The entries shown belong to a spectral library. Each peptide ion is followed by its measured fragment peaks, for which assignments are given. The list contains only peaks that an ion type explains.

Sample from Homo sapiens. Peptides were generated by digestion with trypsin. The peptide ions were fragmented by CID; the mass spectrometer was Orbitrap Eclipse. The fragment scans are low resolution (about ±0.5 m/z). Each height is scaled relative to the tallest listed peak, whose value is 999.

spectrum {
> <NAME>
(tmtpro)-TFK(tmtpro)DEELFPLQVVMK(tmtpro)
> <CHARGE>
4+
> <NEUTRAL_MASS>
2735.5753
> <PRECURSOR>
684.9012
m/e	I	assignment
451.32	362	y1
452.35	63	y1 iso1
560.04	55	y7(2+)
582.38	470	y2
583.34	118	y2 iso1
736.32	145	b7(2+)
780.59	41	y4
810.08	999	b8(2+)
915.21	107	b10(2+)
979.27	182	b11(2+)
1028.79	111	b12(2+)
}
Conf.: high

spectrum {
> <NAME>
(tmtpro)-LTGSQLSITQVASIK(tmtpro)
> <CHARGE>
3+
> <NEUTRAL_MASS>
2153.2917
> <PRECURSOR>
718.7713
m/e	I	assignment
451.32	579	y1
452.38	101	y1 iso1
487.34	32	b7-H2O(2+)
543.96	60	b8-H2O(2+)
564.49	53	y2
565.35	15	y2 iso1
594.51	35	b9-H2O(2+)
603.26	35	b9(2+)
651.43	51	y3
652.41	16	y3 iso1
667.55	32	b10(2+)
752.62	267	b12(2+)
787.11	171	b13-H2O(2+)
795.90	73	b13(2+)
843.73	999	b14-H2O(2+)
852.78	58	b14(2+)
1104.66	28	b8
1105.65	12	b8 iso1
}
Conf.: high

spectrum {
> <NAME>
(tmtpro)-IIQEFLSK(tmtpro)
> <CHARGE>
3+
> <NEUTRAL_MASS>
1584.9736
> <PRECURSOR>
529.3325
m/e	I	assignment
394.83	68	b4(2+)
399.80	26	y4(2+)
418.39	26	b1
451.32	449	y1
452.34	75	y1 iso1
468.40	999	b5(2+)
538.38	478	y2
539.36	75	y2 iso1
568.19	614	b7(2+)
633.43	48	y3-H2O
651.47	85	y3
652.38	16	y3 iso1
659.43	30	b3
788.51	160	b4
789.50	42	b4 iso1
935.59	178	b5
936.61	55	b5 iso1
}
Conf.: high

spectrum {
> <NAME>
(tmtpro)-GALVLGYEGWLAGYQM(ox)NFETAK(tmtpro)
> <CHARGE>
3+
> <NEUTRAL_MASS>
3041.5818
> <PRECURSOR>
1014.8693
m/e	I	assignment
451.35	845	y1
489.88	121	b7(2+)
522.36	405	y2
546.32	103	b3
554.42	146	b8(2+)
623.41	618	y3
624.36	126	y3 iso1
644.82	134	y8(2+)
645.50	442	b4
646.46	110	b4 iso1
726.52	208	y9(2+)
732.58	919	b11(2+)
752.45	457	y4
753.47	118	y4 iso1
755.01	677	y10(2+)
758.51	452	b5
759.55	134	b5 iso1
768.13	659	b12(2+)
790.57	507	y11(2+)
796.63	384	b13(2+)
815.54	189	b6
847.12	302	y12(2+)
878.20	205	b14(2+)
899.51	180	y5
968.79	281	y14(2+)
978.60	323	b7
1107.65	450	b8
1108.66	142	b8 iso1
1146.32	999	b18(2+)
1160.56	374	y7
1164.65	480	b9
1165.64	219	b9 iso1
1210.86	234	b19(2+)
1261.53	285	b20(2+)
1287.89	933	b21-H2O(2+)
1288.67	757	y8
1289.67	236	y8 iso1
1296.88	133	b21(2+) or y20-H2O(2+)
1350.76	467	b10
1351.75	209	b10 iso1
1451.70	124	y9
1463.83	530	b11
1464.83	292	b11 iso1
1508.74	649	y10
1509.79	397	y10 iso1
1534.95	801	b12
1535.88	511	b12 iso1
1579.77	300	y11
1580.77	187	y11 iso1
1591.93	178	b13
1754.97	245	b14
1755.91	208	b14 iso1
}
Conf.: high